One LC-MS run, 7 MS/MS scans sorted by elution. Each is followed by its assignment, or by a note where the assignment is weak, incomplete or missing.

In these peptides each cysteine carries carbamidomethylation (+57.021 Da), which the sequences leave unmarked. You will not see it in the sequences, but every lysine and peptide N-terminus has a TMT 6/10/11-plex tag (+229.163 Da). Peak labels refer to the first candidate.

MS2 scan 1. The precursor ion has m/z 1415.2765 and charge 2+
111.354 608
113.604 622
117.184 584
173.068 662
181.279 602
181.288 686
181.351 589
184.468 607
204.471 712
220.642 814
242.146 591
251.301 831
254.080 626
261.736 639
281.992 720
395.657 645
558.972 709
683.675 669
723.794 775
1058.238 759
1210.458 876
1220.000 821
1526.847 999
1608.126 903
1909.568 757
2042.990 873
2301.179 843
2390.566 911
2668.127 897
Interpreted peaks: none made
Possible identities: not identified

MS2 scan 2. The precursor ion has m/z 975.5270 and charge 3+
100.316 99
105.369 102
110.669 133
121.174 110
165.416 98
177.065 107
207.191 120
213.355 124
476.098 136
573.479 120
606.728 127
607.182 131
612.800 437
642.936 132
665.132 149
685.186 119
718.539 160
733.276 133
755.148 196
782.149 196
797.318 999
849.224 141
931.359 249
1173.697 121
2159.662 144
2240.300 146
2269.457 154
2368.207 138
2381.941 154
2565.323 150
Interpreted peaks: none made
Possible identities: unidentified

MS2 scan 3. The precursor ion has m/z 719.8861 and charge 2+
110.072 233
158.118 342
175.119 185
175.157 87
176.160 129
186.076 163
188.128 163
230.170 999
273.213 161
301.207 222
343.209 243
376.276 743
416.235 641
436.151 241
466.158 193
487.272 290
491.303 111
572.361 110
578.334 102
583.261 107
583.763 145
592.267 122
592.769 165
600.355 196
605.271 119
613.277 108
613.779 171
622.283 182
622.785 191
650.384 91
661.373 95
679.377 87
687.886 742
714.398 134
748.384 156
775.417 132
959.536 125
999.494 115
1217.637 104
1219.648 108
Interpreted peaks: none made
Possible identities: unidentified

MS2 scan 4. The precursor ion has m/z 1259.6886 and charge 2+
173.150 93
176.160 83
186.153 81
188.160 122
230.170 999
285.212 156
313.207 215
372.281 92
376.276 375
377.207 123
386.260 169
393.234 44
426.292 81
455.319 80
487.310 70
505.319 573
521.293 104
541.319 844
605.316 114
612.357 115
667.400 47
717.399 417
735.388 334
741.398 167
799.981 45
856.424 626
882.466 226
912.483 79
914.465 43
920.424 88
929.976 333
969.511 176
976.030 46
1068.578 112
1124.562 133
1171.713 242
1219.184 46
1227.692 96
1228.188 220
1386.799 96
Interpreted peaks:
| m/z | ion |
|---|---|
| 230.170 | cleaved tag |
| 376.276 | y1+ |
| 377.207 | b1+ |
| 426.292 | b2-CH4SO+ |
| 487.310 | y2-H2O+ |
| 505.319 | y2+ |
| 541.319 | b3-CH4SO+ |
| 605.316 | b3+ |
| 612.357 | b4-CH4SO+ |
| 667.400 | int PKPD |
| 717.399 | y4+ |
| 741.398 | b5-CH4SO+ |
| 799.981 | y10++ |
| 856.424 | b6-CH4SO+ |
| 920.424 | b6+ |
| 969.511 | b7-CH4SO+ |
| 1068.578 | b8-CH4SO+ |
| 1171.713 | y6+ |
| 1227.692 | parent-CH4SO++ |
| 1228.188 | parent-CH4SO++ 13C |
| 1386.799 | y8+ |
Possible identities:
  M(ox)LDAEDIVNTPKPDEK	99%

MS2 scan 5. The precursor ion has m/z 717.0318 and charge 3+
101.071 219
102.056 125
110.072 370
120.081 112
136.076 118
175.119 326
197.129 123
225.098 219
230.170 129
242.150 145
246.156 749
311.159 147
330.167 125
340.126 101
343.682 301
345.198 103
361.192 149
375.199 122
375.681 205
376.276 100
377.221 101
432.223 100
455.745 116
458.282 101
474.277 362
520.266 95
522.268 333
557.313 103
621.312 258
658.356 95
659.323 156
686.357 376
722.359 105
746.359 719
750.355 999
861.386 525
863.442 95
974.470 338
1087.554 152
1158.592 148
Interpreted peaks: none made
Possible identities: unassigned

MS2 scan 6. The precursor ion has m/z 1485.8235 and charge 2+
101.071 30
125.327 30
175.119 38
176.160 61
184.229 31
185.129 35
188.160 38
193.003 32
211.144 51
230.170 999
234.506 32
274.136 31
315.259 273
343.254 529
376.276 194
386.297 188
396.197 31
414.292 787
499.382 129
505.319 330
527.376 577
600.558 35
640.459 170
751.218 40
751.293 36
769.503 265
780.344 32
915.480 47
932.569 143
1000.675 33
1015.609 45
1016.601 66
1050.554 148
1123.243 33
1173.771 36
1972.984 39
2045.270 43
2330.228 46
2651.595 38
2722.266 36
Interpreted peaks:
| m/z | ion |
|---|---|
| 101.071 | imm. Q |
| 185.129 | int AI |
| 211.144 | int PL |
| 230.170 | cleaved tag |
| 315.259 | a1+ |
| 343.254 | b1+ |
| 376.276 | y1+ |
| 386.297 | a2+ |
| 414.292 | b2+ |
| 499.382 | a3+ |
| 505.319 | y2+ |
| 527.376 | b3+ |
| 640.459 | b4+ |
| 769.503 | b5+ |
| 932.569 | b6+ |
| 1015.609 | b7-CH4SO+ |
Possible identities:
  LAIIEYM(ox)PLLAGQLGVEFFDEK	90%

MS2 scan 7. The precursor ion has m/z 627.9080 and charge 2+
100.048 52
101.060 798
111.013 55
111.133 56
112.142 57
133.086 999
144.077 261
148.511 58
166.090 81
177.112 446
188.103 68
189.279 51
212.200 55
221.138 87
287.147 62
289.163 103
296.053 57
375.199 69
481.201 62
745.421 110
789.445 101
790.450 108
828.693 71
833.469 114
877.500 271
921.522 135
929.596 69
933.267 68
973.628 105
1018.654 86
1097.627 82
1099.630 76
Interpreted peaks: none made
Possible identities: none found

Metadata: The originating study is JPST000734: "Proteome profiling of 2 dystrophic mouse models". Sample source (organism): Mus musculus. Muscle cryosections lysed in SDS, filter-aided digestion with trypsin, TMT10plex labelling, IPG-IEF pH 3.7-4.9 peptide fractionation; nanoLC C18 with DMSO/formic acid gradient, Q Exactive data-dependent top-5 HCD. Experimental condition: strain: C57BL/6 background; material: tibialis anterior muscle; health: mixed: healthy and Duchenne muscular dystrophy models; multiplexed genotypes: wild type, mdx, mdx52 (3 mice each); fraction: IEF fraction 25. Enzymatic digestion was performed using trypsin. These are HCD spectra acquired on Q Exactive.